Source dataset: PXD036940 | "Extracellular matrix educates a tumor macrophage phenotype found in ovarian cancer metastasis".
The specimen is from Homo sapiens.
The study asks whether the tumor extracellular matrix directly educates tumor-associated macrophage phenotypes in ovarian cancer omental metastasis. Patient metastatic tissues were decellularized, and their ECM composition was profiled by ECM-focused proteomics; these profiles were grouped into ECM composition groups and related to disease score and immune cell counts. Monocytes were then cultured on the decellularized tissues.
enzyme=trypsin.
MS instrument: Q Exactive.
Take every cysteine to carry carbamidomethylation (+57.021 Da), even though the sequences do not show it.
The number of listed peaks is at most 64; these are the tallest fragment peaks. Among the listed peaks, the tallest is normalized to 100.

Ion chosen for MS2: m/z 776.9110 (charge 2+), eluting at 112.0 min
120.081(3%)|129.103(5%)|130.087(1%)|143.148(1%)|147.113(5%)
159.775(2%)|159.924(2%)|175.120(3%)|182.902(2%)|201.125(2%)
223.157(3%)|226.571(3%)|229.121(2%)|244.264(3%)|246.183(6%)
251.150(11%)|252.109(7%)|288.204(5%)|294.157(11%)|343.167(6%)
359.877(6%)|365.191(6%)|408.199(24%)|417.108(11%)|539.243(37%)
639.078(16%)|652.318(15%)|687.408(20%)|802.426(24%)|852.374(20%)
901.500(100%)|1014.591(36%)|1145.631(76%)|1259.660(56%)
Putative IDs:
* [+43.0058]-LHNMIVDLDNVVK (confidence 90%)
Elemental formula: C67H113N19O21S; Calculated mass: 1551.8079 Da; Explained intensity: 81%; Cleavages seen: 8 of 12; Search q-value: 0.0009; Protein: MICOS complex subunit MIC60 (IMMT, Q16891); Organism: Homo sapiens; Residues the ladder does not order: L1-H2, L8-V11
Fragment matches: 147.113 [y1], 246.183 [y2], 687.408 [y6], 802.426 [y7], 901.500 [y8], 1014.591 [y9], 1145.631 [y10], 1259.660 [y11], 294.157 [b2], 408.199 [b3], 539.243 [b4], 652.318 [b5], 130.087 [y1-17], 129.103 [a1], 201.125 [int(DL-28)], 229.121 [int(DL)], 252.109 [int(HN)]